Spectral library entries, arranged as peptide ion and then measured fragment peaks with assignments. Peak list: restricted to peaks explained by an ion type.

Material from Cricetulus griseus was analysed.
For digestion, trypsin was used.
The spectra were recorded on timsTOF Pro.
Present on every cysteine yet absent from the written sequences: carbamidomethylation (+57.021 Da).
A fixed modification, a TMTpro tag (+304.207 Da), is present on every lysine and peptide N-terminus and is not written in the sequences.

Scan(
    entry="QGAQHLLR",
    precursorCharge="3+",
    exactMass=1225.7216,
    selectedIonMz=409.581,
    mz_values=np.array([110.072, 158.094, 271.176, 401.283, 405.282, 433.275, 462.297, 490.298, 533.336, 538.341]),
    intensity_values=np.array([999, 80, 17, 69, 28, 87, 15, 37, 15, 20]),
    ion=["imm(H)", "y1-NH3", "y2-NH3", "y3", "a1", "b1", "a2", "b2", "a3", "y4"]
)
Confidence: 85%